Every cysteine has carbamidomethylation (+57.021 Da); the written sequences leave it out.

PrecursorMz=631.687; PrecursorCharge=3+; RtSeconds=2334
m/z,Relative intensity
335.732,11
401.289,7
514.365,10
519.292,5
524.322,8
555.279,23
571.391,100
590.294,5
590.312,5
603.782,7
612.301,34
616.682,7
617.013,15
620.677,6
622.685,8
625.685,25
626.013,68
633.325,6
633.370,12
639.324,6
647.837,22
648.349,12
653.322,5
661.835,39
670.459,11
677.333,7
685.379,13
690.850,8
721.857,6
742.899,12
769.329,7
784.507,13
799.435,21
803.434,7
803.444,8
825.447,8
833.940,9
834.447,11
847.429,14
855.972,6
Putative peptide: ILLIHTGGLQGIDGMNIK (prob. 0.60)
Neutral mass: 1892.039 Da
Fragment ions: prec-17^3+ 626.013; prec-18^3+ 625.685; y8 847.429; y16^2+ isotope 834.447; y16^2+ 833.940; y16-17^2+ 825.447; y6 677.333

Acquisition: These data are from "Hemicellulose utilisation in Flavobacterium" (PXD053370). The material is from Flavobacterium sp. F52. Cultures harvested at mid-late growth, lysed by boiling in LDS buffer, single SDS-PAGE gel band excised, reduced/alkylated, trypsin digested; nanoLC-ESI-MS/MS on Orbitrap Fusion, 60 min gradient, 25 cm column; MaxQuant LFQ. Sample conditions: strain: DSM2064 (UW101); material: whole cells; medium: minimal A medium with xyloglucan. Proteins were digested with trypsin. Which instrument? Orbitrap Fusion.